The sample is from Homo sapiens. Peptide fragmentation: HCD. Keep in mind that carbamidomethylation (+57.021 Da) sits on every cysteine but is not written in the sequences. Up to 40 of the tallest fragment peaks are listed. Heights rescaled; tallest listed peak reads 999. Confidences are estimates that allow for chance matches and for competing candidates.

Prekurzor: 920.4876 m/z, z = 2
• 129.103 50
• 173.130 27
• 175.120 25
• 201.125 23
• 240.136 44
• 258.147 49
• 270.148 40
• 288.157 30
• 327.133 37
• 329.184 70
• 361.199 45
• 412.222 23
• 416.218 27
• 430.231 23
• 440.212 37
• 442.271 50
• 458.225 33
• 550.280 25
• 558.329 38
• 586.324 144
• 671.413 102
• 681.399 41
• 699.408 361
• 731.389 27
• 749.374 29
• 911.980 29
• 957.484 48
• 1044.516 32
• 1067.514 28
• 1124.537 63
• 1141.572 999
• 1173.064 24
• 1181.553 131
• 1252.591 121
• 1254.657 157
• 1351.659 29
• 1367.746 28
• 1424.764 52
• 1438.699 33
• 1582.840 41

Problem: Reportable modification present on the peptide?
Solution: No reportable modification.

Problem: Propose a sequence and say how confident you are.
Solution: KESAGLIPSPELQEWR
Est. probability: 99%

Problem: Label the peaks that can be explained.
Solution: 175.120 y1, 240.136 b2-H2O, 258.147 b2, 329.184 int. SAGL, 361.199 y2, 416.218 b4, 558.329 a6, 586.324 b6, 671.413 a7, 681.399 b7-H2O, 699.408 b7, 731.389 y5, 911.980 precursor-NH3²⁺, 957.484 y7, 1044.516 y8, 1124.537 y9-NH3, 1141.572 y9, 1254.657 y10, 1367.746 y11, 1424.764 y12, 1582.840 y14

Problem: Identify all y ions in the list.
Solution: y1, y2, y5, y7, y8, y9, y10, y11, y12 and y14.

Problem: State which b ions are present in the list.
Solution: b2, b4, b6 and b7.